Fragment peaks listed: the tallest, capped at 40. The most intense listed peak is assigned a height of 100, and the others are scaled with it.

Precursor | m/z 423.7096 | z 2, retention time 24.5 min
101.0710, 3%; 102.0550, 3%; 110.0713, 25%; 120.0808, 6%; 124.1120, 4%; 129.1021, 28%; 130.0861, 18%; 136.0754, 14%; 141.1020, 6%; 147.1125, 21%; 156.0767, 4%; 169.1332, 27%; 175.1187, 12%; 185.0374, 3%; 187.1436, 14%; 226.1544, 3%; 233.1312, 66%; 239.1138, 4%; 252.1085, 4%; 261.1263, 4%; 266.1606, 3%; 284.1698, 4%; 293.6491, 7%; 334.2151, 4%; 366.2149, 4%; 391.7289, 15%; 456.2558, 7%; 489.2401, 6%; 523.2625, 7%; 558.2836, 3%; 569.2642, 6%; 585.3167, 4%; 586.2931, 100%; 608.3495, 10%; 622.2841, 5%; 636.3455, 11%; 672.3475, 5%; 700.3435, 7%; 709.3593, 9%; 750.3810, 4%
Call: M(+15.99)IPANER
Probability: 0.95
Competing matches: none
Theoretical neutral mass: 845.4065 Da
Explained intensity: 42%
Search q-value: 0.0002
Protein's organism: Vibrio cholerae
Residues the ladder does not order: M1-I2, A4-E6
Peak labels: 102.06 = imm(E); 175.12 = y1; 233.13 = a2; 261.13 = b2; 293.65 = y5++; 489.24 = y4; 569.26 = y5-NH3; 586.29 = y5

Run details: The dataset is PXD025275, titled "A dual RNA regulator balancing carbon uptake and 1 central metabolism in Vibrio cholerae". organism=Vibrio cholerae O1 biovar El Tor str. N16961. Sample details: material: cell lysate immunoprecipitate; genotype: wild type with SPA-tagged vcdP over-expression plasmid; treatment: anti-FLAG pull-down; medium: LB; time: mid-log phase. Proteolytic enzyme: trypsin. Acquisition details: instrument Q Exactive Plus, fragmentation HCD.